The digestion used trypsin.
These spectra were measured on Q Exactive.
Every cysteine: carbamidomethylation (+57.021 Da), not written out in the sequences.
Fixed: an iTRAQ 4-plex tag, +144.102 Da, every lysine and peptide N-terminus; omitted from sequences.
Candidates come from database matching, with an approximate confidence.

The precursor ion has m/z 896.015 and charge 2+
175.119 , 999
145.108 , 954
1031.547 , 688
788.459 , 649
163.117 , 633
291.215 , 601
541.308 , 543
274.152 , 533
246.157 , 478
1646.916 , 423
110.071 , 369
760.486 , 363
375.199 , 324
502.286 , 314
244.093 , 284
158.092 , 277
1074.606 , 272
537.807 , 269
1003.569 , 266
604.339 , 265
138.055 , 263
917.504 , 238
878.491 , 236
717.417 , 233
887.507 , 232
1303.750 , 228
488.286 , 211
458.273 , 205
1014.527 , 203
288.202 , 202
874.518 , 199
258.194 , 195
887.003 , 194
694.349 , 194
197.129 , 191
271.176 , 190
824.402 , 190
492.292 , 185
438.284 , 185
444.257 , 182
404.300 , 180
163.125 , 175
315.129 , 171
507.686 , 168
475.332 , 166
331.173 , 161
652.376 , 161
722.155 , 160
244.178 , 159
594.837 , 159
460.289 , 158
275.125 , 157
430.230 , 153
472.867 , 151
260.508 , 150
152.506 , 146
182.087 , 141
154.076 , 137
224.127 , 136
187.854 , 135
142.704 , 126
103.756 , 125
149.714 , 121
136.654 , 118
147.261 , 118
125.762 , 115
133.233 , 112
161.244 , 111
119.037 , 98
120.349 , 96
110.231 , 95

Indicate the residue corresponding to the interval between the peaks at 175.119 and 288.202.
Here the gap is 113.083, a match for leucine or isoleucine (L/I) with its residue mass of 113.084.

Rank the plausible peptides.
ETLKNEALSTQLR
Est. probability: 0.99
Competing matches: none

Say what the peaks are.
175.12 -> y_1; 145.11 -> intact tag; 1031.55 -> y_9; 788.46 -> y_7; 274.15 -> b_1; 246.16 -> a_1; 760.49 -> b_4; 375.20 -> b_2; 502.29 -> b_6^2; 244.09 -> internal NE; 158.09 -> y_1-NH3; 1074.61 -> b_7; 537.81 -> b_7^2; 1003.57 -> b_6; 604.34 -> y_5; 917.50 -> y_8; 717.42 -> y_6; 887.51 -> parent-NH3^2; 1303.75 -> y_10; 488.29 -> b_3; 1014.53 -> y_9-NH3; 288.20 -> y_2; 874.52 -> b_5; 887.00 -> parent-H2O^2; 271.18 -> y_2-NH3; 315.13 -> internal NEA; 652.38 -> y_10^2; 460.29 -> a_3; 430.23 -> internal LSTQ

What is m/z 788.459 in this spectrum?
m/z 788.459 is labelled y_7, which refers to the last 7 residues (ALSTQLR), charge 1+.

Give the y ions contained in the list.
y1, y2, y5, y6, y7, y8, y9 and y10.

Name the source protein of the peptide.
Glutamine--tRNA ligase (Qars1, Q8BML9), residues 22 to 34.

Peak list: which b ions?
b1, b2, b3, b4, b5, b6 and b7.